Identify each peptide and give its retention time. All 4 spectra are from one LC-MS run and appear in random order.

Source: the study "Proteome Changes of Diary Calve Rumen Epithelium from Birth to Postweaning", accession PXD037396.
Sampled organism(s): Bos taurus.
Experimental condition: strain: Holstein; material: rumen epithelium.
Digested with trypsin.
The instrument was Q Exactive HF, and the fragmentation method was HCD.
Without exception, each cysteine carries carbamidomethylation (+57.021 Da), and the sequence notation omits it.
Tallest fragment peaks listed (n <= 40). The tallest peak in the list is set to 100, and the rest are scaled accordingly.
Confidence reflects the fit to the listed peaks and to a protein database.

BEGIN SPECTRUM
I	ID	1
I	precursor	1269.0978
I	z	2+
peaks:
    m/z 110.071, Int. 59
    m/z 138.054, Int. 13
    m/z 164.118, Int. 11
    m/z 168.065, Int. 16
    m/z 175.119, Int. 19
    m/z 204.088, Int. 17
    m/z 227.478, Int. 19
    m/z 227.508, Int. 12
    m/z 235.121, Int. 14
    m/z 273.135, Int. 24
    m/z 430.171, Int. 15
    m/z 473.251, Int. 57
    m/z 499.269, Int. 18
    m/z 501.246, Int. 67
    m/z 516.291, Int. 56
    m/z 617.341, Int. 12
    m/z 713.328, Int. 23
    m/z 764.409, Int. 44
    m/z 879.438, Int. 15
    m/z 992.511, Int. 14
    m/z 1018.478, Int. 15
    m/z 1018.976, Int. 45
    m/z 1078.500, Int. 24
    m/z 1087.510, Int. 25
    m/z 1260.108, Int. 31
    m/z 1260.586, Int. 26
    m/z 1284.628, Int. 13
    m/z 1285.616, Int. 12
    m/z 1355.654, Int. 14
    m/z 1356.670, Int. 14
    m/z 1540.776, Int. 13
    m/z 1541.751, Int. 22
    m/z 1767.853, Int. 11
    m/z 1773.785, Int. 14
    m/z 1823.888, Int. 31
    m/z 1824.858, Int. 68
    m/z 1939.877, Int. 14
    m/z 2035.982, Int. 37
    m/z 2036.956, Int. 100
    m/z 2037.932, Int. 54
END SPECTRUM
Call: VTYHPDGPEGQ[Deamidated]AYEIDFTPPFR
Confidence: probable, 85%
Also possible: none
Identified fragments: 110.071 [imm H]; 175.119 [y1]; 235.121 [int. HP]; 473.251 [a4]; 499.269 [y4-NH3]; 501.246 [b4]; 516.291 [y4]; 617.341 [y5]; 713.328 [b6]; 764.409 [y6]; 879.438 [y7]; 992.511 [y8]; 1018.976 [y18(2+)]; 1078.500 [y19-H2O(2+)]; 1087.510 [y19(2+)]; 1260.586 [precursor-NH3(2+)]; 1284.628 [y10]; 1355.654 [y11]; 1541.751 [y13]; 1767.853 [y15]; 1773.785 [b16]; 1824.858 [y16]; 1939.877 [y17]; 2036.956 [y18]
RT (min): 49.7

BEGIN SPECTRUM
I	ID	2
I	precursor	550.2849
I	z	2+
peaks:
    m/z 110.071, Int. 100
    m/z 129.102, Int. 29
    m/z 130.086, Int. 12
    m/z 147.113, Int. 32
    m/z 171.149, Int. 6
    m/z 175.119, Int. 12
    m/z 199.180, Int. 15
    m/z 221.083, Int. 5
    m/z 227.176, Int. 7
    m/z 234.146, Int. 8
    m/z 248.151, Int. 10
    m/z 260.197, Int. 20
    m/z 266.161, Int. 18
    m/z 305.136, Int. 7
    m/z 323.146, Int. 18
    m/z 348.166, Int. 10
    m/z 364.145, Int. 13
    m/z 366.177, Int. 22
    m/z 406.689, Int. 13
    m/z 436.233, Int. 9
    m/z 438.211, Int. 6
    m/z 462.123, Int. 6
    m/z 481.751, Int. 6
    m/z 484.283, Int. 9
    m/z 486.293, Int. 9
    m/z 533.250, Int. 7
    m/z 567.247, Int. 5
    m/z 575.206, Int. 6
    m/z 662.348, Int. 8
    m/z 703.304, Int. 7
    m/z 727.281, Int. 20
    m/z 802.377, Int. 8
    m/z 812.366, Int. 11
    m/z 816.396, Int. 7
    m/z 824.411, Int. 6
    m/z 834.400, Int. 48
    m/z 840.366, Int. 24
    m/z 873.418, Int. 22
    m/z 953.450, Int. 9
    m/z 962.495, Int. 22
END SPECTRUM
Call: HKGDECILK
Confidence: secure, 99%
Also possible: none
Identified fragments: 110.071 [imm H]; 129.102 [y1-H2O]; 130.086 [y1-NH3]; 147.113 [y1]; 199.180 [int. IL-CO]; 227.176 [int. IL]; 248.151 [b2-H2O]; 260.197 [y2]; 266.161 [b2]; 364.145 [b6(2+)]; 438.211 [b4]; 481.751 [y8(2+)]; 567.247 [b5]; 662.348 [y5]; 727.281 [b6]; 812.366 [a7]; 816.396 [y7-H2O]; 834.400 [y7]; 840.366 [b7]; 953.450 [b8]; 962.495 [y8]
RT (min): 11.3

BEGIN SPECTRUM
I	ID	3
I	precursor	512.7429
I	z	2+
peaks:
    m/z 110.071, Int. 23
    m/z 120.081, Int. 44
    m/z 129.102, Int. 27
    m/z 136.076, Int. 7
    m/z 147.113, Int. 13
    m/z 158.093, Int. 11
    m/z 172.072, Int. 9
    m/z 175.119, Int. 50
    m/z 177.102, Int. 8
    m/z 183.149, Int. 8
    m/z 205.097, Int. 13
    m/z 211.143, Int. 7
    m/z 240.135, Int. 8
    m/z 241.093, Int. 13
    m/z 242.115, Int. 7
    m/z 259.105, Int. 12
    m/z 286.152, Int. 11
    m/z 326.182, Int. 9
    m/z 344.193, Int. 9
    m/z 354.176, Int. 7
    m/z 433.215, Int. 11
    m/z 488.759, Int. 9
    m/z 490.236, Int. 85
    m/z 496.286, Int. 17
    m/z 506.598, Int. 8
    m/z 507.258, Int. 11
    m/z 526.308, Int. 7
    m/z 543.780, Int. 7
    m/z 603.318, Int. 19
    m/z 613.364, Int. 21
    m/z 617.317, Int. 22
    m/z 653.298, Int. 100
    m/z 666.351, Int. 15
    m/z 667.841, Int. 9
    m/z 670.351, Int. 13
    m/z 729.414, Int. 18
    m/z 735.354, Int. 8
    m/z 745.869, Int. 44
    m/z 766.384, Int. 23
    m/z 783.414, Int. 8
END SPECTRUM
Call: GGGSLYGGGGSR
Confidence: secure, 99%
Also possible: none
Identified fragments: 136.076 [imm Y]; 158.093 [y1-NH3]; 172.072 [b3]; 175.119 [y1]; 241.093 [b4-H2O]; 259.105 [b4]; 354.176 [b5-H2O]; 433.215 [y5]; 490.236 [y6]; 653.298 [y7]; 766.384 [y8]
RT (min): 11.1

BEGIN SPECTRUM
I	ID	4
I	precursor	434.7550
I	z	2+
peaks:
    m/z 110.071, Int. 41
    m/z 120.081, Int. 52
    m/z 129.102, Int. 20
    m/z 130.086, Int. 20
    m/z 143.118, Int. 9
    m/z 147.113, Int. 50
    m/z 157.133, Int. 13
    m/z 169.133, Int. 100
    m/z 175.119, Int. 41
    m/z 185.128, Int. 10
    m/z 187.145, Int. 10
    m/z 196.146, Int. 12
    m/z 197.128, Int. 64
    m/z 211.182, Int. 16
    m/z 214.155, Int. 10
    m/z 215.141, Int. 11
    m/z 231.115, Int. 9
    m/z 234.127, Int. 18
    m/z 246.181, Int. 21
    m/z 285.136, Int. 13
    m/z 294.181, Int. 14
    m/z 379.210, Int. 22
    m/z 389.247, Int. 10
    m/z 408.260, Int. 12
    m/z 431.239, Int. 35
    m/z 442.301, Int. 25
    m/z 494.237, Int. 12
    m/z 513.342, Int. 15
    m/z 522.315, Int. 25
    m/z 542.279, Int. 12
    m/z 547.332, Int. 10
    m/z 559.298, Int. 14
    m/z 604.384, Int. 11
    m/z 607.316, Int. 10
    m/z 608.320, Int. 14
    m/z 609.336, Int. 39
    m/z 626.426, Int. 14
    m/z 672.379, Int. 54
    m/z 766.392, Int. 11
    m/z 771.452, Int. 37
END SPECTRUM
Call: PVIQHFK
Confidence: secure, 99%
Also possible: none
Identified fragments: 110.071 [imm H]; 120.081 [imm F]; 129.102 [y1-H2O]; 130.086 [y1-NH3]; 147.113 [y1]; 169.133 [a2]; 197.128 [b2]; 285.136 [int. HF]; 294.181 [y2]; 379.210 [int. IQH]; 431.239 [y3]; 559.298 [y4]; 672.379 [y5]; 771.452 [y6]
RT (min): 27.5